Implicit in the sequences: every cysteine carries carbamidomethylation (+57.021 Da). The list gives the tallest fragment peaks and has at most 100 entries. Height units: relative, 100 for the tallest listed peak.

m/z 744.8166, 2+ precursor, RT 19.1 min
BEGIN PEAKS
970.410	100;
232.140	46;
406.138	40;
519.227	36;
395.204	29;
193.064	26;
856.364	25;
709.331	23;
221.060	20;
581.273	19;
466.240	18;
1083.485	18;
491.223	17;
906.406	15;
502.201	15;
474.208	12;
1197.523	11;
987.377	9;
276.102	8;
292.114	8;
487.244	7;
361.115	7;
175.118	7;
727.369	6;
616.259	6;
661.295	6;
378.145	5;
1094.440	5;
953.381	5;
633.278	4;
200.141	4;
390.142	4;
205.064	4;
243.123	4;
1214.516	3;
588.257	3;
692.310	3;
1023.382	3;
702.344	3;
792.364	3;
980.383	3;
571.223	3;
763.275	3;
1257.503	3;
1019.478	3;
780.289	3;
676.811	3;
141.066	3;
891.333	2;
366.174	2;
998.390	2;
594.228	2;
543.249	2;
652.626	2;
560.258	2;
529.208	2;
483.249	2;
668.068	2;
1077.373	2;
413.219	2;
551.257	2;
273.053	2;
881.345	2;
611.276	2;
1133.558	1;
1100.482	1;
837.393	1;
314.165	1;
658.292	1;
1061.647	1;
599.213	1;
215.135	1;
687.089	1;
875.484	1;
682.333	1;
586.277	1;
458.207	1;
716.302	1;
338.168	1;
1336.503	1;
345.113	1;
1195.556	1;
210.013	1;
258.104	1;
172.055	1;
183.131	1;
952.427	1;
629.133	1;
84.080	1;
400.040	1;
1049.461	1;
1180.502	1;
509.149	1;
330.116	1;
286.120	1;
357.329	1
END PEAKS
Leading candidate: M[Dioxidation]GANINM[Oxidation]QDAYGR
Match confidence: 85%
Mods: dioxidation on M1 and oxidation on M7 | Mass error: +3.6 ppm | Intensity explained: 74% | Backbone bonds with an ion: 11 of 12 | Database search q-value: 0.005 | Protein: Ankyrin repeat domain-containing protein 55 (ANKRD55, Q3KP44) | Precursor neutral mass: 1487.619 Da | Order not shown by the fragments: M1-G2
Ion assignments: 970.410: y8 | 232.140: y2 | 406.138: b4 | 519.227: b5 | 395.204: y3 | 193.064: a2 | 856.364: y7 | 709.331: y6 | 221.060: b2 | 581.273: y5 | 466.240: y4 | 1083.485: y9 | 906.406: y8-CH4SO | 502.201: b5-NH3 | 1197.523: y10 | 276.102: internal M[Oxidation]Q | 175.118: y1 | 378.145: a4 | 1094.440: b10 | 953.381: y8-NH3 | 633.278: b6 | 390.142: internal NM[Oxidation]Q | 692.310: y6-NH3 | 1023.382: b9 | 792.364: y7-CH4SO | 763.275: b7-NH3 | 1257.503: b11 | 780.289: b7 | 891.333: b8-NH3 | 716.302: b7-CH4SO | 1180.502: y10-NH3

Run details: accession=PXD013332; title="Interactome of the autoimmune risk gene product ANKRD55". Sample origin: Homo sapiens. Sample conditions: strain: HEK293; material: cells; genotype: overexpression of FLAG-ANKRD55 isoform 001; extract: total protein extract, FLAG immunoprecipitate; method: nanoLC-MS/MS, LTQ Orbitrap XL, DDA CID. The proteins were cleaved with trypsin. Fragmentation was done with CID.